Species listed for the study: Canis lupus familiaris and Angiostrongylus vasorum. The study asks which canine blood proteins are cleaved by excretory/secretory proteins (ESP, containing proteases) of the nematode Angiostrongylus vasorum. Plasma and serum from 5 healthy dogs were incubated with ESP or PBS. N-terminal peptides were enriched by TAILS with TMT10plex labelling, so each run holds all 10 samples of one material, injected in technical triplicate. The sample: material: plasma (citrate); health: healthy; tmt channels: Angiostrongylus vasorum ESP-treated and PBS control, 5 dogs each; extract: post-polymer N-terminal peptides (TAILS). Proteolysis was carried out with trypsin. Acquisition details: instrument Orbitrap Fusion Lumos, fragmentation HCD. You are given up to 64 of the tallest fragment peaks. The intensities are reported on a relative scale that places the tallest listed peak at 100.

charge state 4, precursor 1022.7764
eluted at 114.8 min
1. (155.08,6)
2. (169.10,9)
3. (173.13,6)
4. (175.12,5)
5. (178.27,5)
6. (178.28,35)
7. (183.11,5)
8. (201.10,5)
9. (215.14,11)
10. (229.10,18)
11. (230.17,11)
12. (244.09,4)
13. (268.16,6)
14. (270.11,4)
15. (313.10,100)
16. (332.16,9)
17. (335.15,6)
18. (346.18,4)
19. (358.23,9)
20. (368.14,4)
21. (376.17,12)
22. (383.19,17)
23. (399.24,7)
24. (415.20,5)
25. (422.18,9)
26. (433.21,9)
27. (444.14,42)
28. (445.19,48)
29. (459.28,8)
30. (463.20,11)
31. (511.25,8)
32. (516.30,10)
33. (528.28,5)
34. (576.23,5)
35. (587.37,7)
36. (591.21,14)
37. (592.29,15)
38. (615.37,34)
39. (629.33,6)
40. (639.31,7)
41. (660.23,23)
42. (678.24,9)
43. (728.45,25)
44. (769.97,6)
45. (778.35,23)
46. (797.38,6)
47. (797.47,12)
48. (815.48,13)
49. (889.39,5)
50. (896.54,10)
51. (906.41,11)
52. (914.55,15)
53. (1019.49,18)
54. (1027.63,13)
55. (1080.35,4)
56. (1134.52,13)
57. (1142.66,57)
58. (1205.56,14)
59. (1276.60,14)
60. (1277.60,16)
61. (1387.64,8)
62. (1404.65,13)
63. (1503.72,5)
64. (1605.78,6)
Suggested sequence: [TMT6plex]-QTGVISVLDPGLDQQSAPAYTLTVQAADLQGEGLSC[Carbamidomethyl]R - 0.99
Elemental formula: C172[13C]4H288N47[15N]O61S | Theoretical neutral mass: 4087.0735 Da | Source protein: hydroxyisourate hydrolase (LOC489647, A0A8C0MZB2) | Protein positions: 305-341 | Precursor neutral mass: 4087.076 Da
Peak assignments:
y1: 175.12
y2: 335.15
y3: 422.18
y5: 592.29
y7: 778.35
y8: 906.41
y9: 1019.49
y10: 1134.52
y11: 1205.56
y12: 1276.60
y13: 1404.65
y14: 1503.72
b1: 358.23
b2: 459.28
b3: 516.30
b4: 615.37
b5: 728.45
b6: 815.48
b7: 914.55
b8: 1027.63
b9: 1142.66
y8-NH3: 889.39
y13-NH3: 1387.64
b6-H2O: 797.47
b7-H2O: 896.54
a4: 587.37
internal PG: 155.08
internal AP: 169.10
internal TL: 215.14
internal DQ: 244.09
internal PGL: 268.16
internal DPG: 270.11
internal PAY: 332.16
internal LDPG: 383.19
internal PAYT: 433.21
internal PGLDQ: 511.25
internal PGLDQQ: 639.31
whole tag: 230.17
y12 13C: 1277.60